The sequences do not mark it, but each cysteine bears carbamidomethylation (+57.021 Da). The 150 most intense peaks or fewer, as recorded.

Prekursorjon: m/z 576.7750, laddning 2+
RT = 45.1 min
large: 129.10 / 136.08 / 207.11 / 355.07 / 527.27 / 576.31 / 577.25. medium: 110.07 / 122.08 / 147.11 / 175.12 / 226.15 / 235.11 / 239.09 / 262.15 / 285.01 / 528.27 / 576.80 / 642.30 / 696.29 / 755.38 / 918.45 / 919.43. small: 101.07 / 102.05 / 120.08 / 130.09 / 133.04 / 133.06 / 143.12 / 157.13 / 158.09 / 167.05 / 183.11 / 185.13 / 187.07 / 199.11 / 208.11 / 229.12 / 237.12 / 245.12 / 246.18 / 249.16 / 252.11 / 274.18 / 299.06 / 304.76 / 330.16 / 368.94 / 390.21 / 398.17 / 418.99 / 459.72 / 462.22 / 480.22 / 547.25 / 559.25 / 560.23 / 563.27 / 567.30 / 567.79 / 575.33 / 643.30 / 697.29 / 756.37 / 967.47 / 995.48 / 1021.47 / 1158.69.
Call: SFYIDHNTR, probability 99%
Modified residues: none; Calculated monoisotopic mass: 1151.5360 Da; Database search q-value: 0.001
Fragment annotation: 175.12 y1, 390.21 y3, 527.27 y4, 642.30 y5, 755.38 y6, 918.45 y7, 459.72 y7^2+, 235.11 b2, 398.17 b3, 158.09 y1-17, 207.11 a2, 229.12 internal-ID, 252.11 internal-HN, 480.22 internal-IDHN, 110.07 imm(H), 120.08 imm(F), 136.08 imm(Y), 208.11 a2 M+1, 528.27 y4 M+1, 643.30 y5 M+1

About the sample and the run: Enzyme: trypsin. Which instrument? Q Exactive.